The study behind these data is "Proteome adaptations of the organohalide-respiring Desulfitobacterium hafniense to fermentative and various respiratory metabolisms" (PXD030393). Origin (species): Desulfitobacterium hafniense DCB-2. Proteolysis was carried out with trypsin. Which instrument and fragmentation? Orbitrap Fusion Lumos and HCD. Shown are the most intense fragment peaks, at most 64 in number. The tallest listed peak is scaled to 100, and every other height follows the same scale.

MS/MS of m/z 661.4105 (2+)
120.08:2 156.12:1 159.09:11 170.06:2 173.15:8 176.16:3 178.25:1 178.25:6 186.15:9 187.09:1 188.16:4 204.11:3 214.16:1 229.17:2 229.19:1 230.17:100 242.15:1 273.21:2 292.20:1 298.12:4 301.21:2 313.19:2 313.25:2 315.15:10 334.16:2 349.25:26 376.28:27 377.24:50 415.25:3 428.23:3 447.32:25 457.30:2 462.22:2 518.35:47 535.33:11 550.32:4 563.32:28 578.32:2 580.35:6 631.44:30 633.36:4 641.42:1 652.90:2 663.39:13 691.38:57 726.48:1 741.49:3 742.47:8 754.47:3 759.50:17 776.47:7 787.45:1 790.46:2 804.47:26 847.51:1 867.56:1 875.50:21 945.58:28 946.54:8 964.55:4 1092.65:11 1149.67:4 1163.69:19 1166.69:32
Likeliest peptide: (tmt)-FWQIAAK(tmt), 99%
PTMs: a TMT 6/10/11-plex tag on the N-terminus and a TMT 6/10/11-plex tag on K7; Backbone bonds with an ion: 6 of 6; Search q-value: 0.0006; From protein: Peptidoglycan-binding LysM (Dhaf_2242, B8FSR2); Protein positions: 78-84; Residues the ladder does not order: none
Labelled peaks: y1 +K(tmt) = 376.28; y2 +A = 447.32; y3 +A = 518.35; y4 +I = 631.44; y5 +Q = 759.50; y6 +W = 945.58; b1 +(tmt)-F = 377.24; b2 +W = 563.32; b3 +Q = 691.38; b4 +I = 804.47; b5 +A = 875.50; b6 +A = 946.54; y5-NH3 = 742.47; a1 = 349.25; a2 = 535.33; a3 = 663.39; a4 = 776.47; a5 = 847.51; precursor-NH3^2+ = 652.90; int(QI-CO) = 214.16; int(QI) = 242.15; int(QIA) = 313.19; int(WQ) = 315.15; int(WQI) = 428.23; Imm-F = 120.08; Imm-W = 159.09; tag ion = 230.17